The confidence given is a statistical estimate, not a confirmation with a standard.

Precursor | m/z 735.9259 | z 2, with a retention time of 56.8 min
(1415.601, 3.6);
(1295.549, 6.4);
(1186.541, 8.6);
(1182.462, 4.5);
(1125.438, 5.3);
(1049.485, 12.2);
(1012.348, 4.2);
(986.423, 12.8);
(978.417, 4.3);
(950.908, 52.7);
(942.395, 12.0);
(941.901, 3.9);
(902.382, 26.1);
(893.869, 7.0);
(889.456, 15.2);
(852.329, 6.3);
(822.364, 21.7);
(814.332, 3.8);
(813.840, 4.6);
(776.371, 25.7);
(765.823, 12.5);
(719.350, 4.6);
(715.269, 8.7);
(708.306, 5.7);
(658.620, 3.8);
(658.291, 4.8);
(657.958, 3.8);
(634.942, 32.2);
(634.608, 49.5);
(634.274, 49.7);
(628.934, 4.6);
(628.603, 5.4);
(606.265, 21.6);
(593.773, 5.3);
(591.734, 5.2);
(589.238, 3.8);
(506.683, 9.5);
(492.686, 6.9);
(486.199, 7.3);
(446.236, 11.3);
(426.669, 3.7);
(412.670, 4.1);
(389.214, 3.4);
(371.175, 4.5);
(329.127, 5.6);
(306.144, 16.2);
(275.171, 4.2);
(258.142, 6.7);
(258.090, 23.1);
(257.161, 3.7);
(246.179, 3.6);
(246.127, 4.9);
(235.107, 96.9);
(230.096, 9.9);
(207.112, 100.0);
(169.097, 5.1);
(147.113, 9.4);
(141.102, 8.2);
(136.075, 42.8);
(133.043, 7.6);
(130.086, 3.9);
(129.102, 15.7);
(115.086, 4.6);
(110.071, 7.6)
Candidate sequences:
  KTLENGEIALGVVK - possible, 60%
Measured neutral mass: 1469.837 Da
Labelled peaks:
129.102	y1-H2O
130.086	y1-NH3
147.113	y1
246.179	y2
Looks chimeric with: AYAPC[+57.0215]IDNDHC[+57.0215]LGIC[+57.0215]GNQK (3+, m/z 735.99): b2 235.107, y2 275.171, b3 306.144, y3 389.214, y4 446.236, y5 606.265, y6 719.350, y7 776.371, y8 889.456, y9 1049.485, y10 1186.541

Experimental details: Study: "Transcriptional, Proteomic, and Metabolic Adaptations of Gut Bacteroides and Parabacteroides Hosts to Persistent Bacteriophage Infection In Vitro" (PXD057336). Protein cleavage by trypsin. Recorded with HCD fragmentation (instrument: Orbitrap Exploris 480).